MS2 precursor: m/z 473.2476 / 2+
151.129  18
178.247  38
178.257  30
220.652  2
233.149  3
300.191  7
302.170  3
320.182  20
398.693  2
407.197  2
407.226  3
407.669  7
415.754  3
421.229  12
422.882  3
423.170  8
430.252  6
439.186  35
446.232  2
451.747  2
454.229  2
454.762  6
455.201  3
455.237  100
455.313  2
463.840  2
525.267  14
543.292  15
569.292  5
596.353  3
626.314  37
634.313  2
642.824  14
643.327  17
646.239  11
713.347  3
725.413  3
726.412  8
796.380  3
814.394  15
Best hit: VPQEATSTL
Certainty: 0.99
Chemical formula: C40H68N10O16 | Explained intensity: 24% | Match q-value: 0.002 | Protein match: Sickle tail protein homolog (KIAA1217, Q5T5P2) | Protein positions: 919-927 | Organism: Homo sapiens | Measured neutral mass: 944.481 Da | Residues the ladder does not order: V1-E4
Fragment annotation: [(233.15, "y2"), (320.18, "y3"), (421.23, "y4"), (454.23, "b4"), (525.27, "b5"), (626.31, "b6"), (713.35, "b7"), (814.39, "b8"), (302.17, "y3-H2O"), (796.38, "b8-H2O")]

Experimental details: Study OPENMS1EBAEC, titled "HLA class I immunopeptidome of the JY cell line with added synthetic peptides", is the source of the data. The specimen is from Homo sapiens. Conditions of this sample: strain: JY cell line. There was no protease digestion in this experiment. The method of fragmentation was CID.